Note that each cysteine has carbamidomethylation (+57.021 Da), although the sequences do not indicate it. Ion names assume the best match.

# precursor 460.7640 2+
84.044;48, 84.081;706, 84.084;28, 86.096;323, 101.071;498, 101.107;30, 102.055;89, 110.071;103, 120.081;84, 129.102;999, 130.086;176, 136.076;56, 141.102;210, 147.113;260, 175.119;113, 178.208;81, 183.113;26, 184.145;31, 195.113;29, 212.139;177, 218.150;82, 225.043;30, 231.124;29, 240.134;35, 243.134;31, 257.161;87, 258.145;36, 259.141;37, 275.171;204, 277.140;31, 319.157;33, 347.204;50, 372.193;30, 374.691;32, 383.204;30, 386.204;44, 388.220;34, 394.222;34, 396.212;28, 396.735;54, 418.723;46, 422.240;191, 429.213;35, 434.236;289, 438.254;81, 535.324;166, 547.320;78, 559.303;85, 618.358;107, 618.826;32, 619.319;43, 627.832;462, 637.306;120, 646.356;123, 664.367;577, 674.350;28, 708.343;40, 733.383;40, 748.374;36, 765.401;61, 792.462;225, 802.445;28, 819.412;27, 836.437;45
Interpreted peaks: 129.10 y1-H2O, 84.08 immonium K-NH3, 664.37 y5, 101.07 a2, 86.10 immonium L/I, 147.11 y1, 792.46 y6, 130.09 y1-NH3, 535.32 y4, 646.36 y5-H2O, 102.06 immonium E, 257.16 b3, 396.74 y6^2, 84.04 immonium E-H2O, 386.20 b4, 240.13 b3-NH3, 388.22 y6-NH3^2, 101.11 immonium K
Best candidate: GAKEM(+15.99)KLK
Confidence: almost certain, 99%
Other contenders: nothing close
Modified residues: oxidation on M5
Calculated mass: 919.5161 Da
Error: -2.9 ppm
Explained intensity: 56%
Bond coverage: 4 of 7

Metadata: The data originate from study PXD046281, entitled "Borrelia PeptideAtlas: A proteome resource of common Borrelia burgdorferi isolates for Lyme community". The biological material was derived from Borreliella burgdorferi. Proteome resource for common Borrelia burgdorferi isolates, built from total proteome, secretome and membrane proteome datasets of laboratory and infective isolates grown under different conditions. These runs cover B31 in stationary phase, surface-biotinylated membrane proteome of B31-5A4, and a high pH fractionated total proteome of B31-5A4. Conditions of this sample: run type: fraction series; strain: B31-5A4; extract: total proteome, high pH reversed-phase fractionation; fraction: fraction 1.